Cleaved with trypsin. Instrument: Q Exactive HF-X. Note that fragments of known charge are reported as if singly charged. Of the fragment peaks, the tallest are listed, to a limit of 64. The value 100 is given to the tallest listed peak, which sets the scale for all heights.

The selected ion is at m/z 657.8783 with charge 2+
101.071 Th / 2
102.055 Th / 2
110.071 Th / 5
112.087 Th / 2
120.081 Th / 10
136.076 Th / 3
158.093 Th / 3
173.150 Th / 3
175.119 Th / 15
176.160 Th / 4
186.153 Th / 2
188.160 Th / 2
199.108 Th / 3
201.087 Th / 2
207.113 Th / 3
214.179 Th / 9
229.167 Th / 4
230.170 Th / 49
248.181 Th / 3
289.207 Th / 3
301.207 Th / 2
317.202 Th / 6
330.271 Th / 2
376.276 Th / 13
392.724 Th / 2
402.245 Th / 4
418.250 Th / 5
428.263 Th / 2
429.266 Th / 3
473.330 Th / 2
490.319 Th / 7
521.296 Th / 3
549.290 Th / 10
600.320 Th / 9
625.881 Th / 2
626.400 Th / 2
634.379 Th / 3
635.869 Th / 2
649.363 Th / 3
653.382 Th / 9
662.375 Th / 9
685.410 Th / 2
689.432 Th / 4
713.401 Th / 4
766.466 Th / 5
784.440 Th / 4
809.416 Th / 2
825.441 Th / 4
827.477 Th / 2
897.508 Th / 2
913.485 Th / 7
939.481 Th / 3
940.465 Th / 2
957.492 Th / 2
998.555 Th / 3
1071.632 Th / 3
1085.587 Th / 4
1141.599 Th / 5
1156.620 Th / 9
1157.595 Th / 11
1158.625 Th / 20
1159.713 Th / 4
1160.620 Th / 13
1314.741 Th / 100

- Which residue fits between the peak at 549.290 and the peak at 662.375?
  gap=113.085; residue=leucine or isoleucine (L/I); residue mass=113.084

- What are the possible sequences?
  (+229.16)-STMLYNK(+229.16)
Confidence in the match: 99%
Alternative assignments: none in contention

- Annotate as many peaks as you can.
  [(136.076, "imm. Y"), (230.170, "tag ion"), (289.207, "a1"), (317.202, "b1"), (376.276, "y1"), (418.250, "b2"), (490.319, "y2"), (521.296, "a3"), (549.290, "b3"), (634.379, "a4"), (649.363, "parent-17^2"), (653.382, "y3"), (662.375, "b4"), (766.466, "y4"), (825.441, "b5"), (897.508, "y5"), (939.481, "b6"), (998.555, "y6"), (1314.741, "parent")]

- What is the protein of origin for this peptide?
  PC4 and SFRS1-interacting protein (PSIP1, O75475), residues 416 to 422.